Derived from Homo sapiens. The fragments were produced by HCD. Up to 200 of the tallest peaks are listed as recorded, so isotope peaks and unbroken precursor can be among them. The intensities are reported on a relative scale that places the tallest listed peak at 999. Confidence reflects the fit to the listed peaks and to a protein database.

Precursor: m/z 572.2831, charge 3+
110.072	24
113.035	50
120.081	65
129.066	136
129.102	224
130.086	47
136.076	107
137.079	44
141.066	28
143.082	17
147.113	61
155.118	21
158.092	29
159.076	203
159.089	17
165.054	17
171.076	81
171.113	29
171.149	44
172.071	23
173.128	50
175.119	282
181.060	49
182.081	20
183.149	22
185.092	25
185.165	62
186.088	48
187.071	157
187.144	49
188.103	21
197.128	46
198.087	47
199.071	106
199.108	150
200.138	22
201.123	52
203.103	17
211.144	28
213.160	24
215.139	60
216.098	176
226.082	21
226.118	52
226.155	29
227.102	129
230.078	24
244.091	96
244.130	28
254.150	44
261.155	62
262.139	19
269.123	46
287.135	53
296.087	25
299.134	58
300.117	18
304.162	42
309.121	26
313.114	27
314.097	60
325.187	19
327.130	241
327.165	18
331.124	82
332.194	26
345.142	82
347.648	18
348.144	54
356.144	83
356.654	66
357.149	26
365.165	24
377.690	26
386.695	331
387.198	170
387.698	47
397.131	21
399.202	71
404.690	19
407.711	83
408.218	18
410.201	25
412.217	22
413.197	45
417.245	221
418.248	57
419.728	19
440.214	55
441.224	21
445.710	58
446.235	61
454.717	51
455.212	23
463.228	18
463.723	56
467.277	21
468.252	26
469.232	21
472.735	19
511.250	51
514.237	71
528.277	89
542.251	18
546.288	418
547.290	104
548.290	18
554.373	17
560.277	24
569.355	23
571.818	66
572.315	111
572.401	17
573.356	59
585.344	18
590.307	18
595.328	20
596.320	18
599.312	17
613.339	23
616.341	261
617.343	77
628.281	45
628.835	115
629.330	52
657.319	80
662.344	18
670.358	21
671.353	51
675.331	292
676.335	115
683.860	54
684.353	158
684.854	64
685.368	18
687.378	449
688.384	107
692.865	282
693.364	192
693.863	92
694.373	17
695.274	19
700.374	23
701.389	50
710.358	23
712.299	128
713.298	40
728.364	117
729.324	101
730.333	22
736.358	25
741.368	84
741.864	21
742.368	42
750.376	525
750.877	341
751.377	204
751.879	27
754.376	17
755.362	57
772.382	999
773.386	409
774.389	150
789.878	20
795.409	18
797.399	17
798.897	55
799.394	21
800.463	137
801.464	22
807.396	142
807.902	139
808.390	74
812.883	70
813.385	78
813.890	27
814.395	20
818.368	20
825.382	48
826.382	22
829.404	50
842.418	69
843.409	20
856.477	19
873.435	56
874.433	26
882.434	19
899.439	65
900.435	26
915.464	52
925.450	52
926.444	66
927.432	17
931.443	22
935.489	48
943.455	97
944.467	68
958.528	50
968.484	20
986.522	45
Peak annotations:
- y1 +R, 175.119
- y2 +E, 304.162
- y3 +I, 417.245
- y4 +E, 546.288
- y5 +E, 675.331
- y6 +P, 772.382
- y6++, 386.695
- y7 +T, 873.435
- y8 +L, 986.522
- y10++ +NR, 628.835
- y11++ +Q, 692.865
- y12++ +D, 750.376
- y13++ +N, 807.396
- b2 +TN, 216.098
- b3 +D, 331.124
- b6 +QNR, 729.324
- b6++, 365.165
- b7 +L, 842.418
- b8 +T, 943.455
- y1-NH3, 158.092
- y2-NH3, 287.135
- y4-H2O, 528.277
- y5-H2O, 657.319
- y6-H2O, 754.376
- y6-NH3, 755.362
- y6-H2O++, 377.690
- y11-H2O++, 683.860
- y11-NH3++, 684.353
- y12-H2O++, 741.368
- b2-H2O, 198.087
- b2-NH3, 199.071
- b3-H2O, 313.114
- b3-NH3, 314.097
- b6-NH3, 712.299
- b6-NH3++, 356.654
- b7-NH3, 825.382
- b7-NH3++, 413.197
- b8-H2O, 925.450
- b8-H2O++, 463.228
- b8-NH3++, 463.723
- a2, 188.103
- a8, 915.464
- int. TP-CO, 171.113
- int. LT-CO, 187.144
- int. LT-H2O, 197.128
- int. TP, 199.108
- int. LT, 215.139
- int. PE, 227.102
- int. ND, 230.078
- int. DQ, 244.091
- int. PEE, 356.144
- int. PEEI, 469.232
- int. DQNR, 514.237
- int. PEE M+1, 357.149
- y6++ M+1, 387.198
- y6++ M+2, 387.698
- y3 M+1, 418.248
- y4 M+1, 547.290
- y4 M+2, 548.290
- y5 M+1, 676.335
- y11-NH3++ M+1, 684.854
- y11++ M+1, 693.364
- y11++ M+2, 693.863
- b6-NH3 M+1, 713.298
- b6 M+1, 730.333
- y12-H2O++ M+1, 741.864
- y12++ M+1, 750.877
- y12++ M+2, 751.377
- y12++ M+3, 751.879
- y6 M+1, 773.386
- y6 M+2, 774.389
- y13++ M+1, 807.902
- b7-NH3 M+1, 826.382
- y7 M+1, 874.433
- b8 M+1, 944.467
Match: TNDQNRLTPEEIER (firm, 99%)
Bonds covered: 12 of 13 | Protein: Endoplasmic reticulum chaperone BiP (HSPA5, P11021) | Position in protein: 527-540 | Organism: Homo sapiens | Observed mass: 1713.827 Da